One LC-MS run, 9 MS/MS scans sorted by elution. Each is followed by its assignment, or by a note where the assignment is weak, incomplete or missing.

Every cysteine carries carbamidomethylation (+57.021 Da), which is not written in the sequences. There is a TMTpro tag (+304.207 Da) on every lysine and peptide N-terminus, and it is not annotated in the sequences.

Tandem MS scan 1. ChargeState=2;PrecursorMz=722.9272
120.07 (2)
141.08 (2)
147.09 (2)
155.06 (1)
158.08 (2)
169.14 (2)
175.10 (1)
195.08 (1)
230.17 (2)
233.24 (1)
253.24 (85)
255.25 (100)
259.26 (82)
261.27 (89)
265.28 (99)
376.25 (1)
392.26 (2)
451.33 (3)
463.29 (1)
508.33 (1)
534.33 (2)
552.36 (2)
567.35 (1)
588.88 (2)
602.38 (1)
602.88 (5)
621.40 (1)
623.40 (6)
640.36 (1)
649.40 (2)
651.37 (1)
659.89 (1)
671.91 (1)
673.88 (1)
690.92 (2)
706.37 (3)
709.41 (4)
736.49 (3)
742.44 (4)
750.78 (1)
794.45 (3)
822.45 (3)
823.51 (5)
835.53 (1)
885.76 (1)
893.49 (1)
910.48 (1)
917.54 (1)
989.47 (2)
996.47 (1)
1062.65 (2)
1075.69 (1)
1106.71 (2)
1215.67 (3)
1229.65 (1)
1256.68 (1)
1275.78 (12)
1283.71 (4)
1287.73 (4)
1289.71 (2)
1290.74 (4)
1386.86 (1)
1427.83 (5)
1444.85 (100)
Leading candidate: SETSLATK 90%
Order not fixed by the main ion series: S1-T3, T7-K8
Assigned peaks: y2 552.36 | y3 623.40 | y4 736.49 | y5 823.51 | b5 822.45 | b6 893.49 | a5 794.45 | prec 1444.85

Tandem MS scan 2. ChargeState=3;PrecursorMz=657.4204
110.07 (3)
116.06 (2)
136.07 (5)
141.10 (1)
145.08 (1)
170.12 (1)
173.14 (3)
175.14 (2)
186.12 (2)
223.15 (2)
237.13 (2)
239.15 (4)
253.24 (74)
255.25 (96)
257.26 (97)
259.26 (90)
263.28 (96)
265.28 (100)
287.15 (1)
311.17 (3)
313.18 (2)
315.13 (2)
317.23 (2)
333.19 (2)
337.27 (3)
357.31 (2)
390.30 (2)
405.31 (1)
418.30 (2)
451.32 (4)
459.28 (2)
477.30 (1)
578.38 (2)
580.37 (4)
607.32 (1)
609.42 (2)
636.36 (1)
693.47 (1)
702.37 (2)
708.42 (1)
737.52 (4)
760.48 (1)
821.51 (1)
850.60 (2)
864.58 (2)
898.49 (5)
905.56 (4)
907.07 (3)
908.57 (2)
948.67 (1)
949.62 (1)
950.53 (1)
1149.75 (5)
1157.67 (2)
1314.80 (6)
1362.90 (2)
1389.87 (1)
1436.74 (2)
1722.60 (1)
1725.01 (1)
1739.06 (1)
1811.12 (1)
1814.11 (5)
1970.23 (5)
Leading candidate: KIVAELQEK 90%
Order not fixed by the main ion series: V3-A4
Assigned peaks: y1 451.32 | y2 580.37 | y3 708.42 | y4 821.51 | y5 950.53 | b1 737.52 | b2 850.60 | b5 1149.75 | b8++ 760.48

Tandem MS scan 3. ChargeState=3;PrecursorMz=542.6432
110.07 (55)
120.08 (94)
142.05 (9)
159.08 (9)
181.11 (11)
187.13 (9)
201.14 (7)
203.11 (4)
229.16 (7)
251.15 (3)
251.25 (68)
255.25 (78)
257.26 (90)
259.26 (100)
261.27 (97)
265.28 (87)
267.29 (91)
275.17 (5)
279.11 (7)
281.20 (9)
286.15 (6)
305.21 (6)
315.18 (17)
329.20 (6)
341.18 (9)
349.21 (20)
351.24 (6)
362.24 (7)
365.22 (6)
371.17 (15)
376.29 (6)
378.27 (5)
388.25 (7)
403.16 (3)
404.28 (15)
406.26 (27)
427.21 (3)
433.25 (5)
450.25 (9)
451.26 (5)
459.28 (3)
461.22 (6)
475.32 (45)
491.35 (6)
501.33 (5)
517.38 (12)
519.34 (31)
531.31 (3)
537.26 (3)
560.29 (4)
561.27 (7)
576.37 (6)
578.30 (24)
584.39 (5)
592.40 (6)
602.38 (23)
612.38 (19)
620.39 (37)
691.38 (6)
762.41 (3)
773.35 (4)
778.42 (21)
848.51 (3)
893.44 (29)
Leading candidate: TLTIDSIQFQR 99%
Protein: Carnitine O-palmitoyltransferase 2, mitochondrial (Cpt2, G3GTN3); Order not fixed by the main ion series: F9-R11
Assigned peaks: y3 450.25 | y4 578.30 | y5 691.38 | y6 778.42 | y7 893.44 | b1 406.26 | b2 519.34 | b3 620.39 | b5 848.51 | y2-NH3 286.15 | y4-H2O 560.29 | y4-NH3 561.27 | b2-H2O 501.33 | b3-H2O 602.38 | a1 378.27 | a2 491.35 | a3 592.40 | imm F 120.08 | cleaved tag 305.21

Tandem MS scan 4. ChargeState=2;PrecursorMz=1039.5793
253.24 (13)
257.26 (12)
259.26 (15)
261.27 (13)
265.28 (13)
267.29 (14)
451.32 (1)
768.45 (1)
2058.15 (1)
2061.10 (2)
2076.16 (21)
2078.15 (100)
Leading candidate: GLNQYTESISMVK 60%
Assigned peaks: y1 451.32 | y4 768.45 | prec 2078.15

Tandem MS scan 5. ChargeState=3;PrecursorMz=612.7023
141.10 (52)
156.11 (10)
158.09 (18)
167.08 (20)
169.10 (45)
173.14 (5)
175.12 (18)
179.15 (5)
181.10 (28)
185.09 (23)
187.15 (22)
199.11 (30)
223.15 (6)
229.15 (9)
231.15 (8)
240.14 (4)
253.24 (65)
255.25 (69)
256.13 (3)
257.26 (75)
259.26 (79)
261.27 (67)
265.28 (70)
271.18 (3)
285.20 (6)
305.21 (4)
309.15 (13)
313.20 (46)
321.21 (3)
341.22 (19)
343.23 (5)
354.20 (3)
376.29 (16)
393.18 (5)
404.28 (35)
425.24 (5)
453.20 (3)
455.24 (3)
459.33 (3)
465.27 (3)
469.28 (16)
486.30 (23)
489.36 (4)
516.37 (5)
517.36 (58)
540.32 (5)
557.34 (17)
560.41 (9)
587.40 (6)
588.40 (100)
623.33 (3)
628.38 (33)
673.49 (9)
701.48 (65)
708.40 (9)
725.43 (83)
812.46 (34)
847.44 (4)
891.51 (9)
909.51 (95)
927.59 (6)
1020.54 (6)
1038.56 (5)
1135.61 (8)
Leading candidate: VLALPEPSPAAPTLR 99%
Order not fixed by the main ion series: P12-L14
Assigned peaks: y1 175.12 | y4 486.30 | y5 557.34 | y6 628.38 | y7 725.43 | y8 812.46 | y9 909.51 | y10 1038.56 | y11 1135.61 | b1 404.28 | b2 517.36 | b3 588.40 | b4 701.48 | b6 927.59 | y1-NH3 158.09 | y4-NH3 469.28 | y5-NH3 540.32 | y7-NH3 708.40 | y9-H2O 891.51 | y10-H2O 1020.54 | a1 376.29 | a2 489.36 | a3 560.41 | a4 673.49 | internal-PS 185.09 | internal-PT 199.11 | internal-SPA 256.13 | cleaved tag 305.21

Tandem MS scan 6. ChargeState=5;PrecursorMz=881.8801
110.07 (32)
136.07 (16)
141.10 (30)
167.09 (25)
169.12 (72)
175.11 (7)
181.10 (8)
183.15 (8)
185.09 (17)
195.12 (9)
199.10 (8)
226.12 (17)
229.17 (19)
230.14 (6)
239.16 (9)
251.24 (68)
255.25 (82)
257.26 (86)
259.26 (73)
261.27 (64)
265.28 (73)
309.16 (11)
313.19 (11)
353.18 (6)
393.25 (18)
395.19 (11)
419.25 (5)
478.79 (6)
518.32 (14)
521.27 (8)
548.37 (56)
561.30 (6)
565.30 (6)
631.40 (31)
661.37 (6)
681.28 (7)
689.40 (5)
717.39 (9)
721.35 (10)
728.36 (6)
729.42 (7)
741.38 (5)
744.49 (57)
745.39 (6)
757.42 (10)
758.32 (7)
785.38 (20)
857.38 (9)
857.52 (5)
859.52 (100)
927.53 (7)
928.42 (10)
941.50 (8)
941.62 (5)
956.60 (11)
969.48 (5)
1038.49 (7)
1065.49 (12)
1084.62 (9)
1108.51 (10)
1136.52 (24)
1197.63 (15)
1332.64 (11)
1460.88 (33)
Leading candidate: MEYGPSSADTPSAPSPPPTPAPVPVPLPPSAPAPVPVPK 60%
Assigned peaks: y2 548.37 | y4 744.49 | y12 1460.88 | b2 565.30 | b3 728.36 | b4 785.38 | b7-H2O 1038.49 | imm Y 136.07

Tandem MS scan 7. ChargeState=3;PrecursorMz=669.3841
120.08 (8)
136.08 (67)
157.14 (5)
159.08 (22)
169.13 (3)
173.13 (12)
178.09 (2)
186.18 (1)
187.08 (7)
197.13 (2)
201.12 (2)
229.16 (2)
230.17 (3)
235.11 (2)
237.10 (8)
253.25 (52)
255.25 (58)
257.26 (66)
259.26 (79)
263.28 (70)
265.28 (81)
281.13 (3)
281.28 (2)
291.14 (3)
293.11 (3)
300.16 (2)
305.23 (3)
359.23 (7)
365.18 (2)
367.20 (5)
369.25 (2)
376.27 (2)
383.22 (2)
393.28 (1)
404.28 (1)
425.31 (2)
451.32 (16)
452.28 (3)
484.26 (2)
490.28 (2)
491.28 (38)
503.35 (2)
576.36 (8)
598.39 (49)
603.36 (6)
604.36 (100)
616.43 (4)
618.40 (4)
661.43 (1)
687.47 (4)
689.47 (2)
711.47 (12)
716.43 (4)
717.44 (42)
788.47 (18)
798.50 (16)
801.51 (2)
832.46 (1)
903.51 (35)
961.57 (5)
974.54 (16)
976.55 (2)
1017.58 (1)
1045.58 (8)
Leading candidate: ADIIADAAYSIFK 99%
Order not fixed by the main ion series: A1-D2
Assigned peaks: y1 451.32 | y2 598.39 | y3 711.47 | y4 798.50 | y5 961.57 | b2 491.28 | b3 604.36 | b4 717.44 | b5 788.47 | b6 903.51 | b7 974.54 | b8 1045.58 | a3 576.36 | internal-AY 235.11 | imm F 120.08 | imm Y 136.08

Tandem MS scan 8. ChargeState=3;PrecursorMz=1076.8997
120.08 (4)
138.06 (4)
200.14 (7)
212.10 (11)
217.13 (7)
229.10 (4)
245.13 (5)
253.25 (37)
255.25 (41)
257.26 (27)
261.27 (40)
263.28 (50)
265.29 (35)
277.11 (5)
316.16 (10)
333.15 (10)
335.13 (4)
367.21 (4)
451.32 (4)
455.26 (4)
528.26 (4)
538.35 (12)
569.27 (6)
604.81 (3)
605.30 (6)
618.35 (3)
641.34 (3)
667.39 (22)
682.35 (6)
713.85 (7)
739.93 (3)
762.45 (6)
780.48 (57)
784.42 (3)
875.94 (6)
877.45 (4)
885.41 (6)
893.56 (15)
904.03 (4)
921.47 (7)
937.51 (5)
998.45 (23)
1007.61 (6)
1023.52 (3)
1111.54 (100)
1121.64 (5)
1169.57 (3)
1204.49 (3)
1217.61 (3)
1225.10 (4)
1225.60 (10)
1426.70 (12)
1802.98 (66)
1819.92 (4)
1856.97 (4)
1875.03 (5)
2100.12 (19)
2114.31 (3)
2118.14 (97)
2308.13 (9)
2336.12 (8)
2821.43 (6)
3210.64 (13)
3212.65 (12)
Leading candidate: MTMDTGGIPFAPNLEDINNILESK 90%
Order not fixed by the main ion series: M1-G7, P9-F10, P12-I17
Assigned peaks: y1 451.32 | y2 538.35 | y3 667.39 | y4 780.48 | y5 893.56 | y6 1007.61 | y7 1121.64 | y13 1802.98 | y14++ 937.51 | y16 2118.14 | b7 998.45 | b8 1111.54 | b11 1426.70 | b19 2336.12 | y14-NH3 1856.97 | y16-H2O 2100.12 | a19 2308.13 | internal-PN 212.10 | internal-PF-CO 217.13 | internal-PF 245.13 | internal-PFA 316.16 | internal-INNI 455.26 | imm F 120.08

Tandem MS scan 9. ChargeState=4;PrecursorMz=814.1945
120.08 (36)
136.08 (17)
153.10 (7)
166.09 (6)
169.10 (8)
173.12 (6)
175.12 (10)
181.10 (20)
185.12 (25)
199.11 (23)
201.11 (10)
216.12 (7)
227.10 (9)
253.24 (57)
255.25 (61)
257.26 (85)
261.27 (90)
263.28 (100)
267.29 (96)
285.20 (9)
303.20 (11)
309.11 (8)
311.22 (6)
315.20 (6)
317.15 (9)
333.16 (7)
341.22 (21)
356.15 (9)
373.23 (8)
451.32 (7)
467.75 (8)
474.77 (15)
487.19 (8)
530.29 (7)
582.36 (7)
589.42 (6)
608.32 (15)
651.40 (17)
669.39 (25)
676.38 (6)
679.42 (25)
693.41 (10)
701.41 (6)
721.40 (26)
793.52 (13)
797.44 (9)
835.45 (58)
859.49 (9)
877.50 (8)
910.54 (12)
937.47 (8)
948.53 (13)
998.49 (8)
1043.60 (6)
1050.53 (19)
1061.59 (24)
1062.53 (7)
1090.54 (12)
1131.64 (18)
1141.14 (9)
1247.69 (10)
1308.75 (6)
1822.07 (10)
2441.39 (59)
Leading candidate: TDSINILADVLPEEMPTTVLQSMK 90%
Order not fixed by the main ion series: T1-S3, L7-D9, V10-M15, P16-V19
Assigned peaks: y1 451.32 | y2 582.36 | y3 669.39 | y4 797.44 | y5 910.54 | y9 1308.75 | b3 608.32 | b4 721.40 | b5 835.45 | b6 948.53 | b9 1247.69 | b7-H2O 1043.60 | a4 693.41

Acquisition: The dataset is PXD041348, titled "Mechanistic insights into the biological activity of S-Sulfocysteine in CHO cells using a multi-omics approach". The analysed material came from Cricetulus griseus. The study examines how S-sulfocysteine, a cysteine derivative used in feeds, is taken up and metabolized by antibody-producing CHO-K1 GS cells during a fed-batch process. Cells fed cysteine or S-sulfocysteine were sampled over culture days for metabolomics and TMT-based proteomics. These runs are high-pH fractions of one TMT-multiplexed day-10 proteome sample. Conditions of this sample: run type: fraction series; strain: CHO-K1 GS; material: cells; extract: tryptic peptides, high pH reversed-phase fraction; fraction: fraction 3. Digest: trypsin. Source instrument: timsTOF Pro.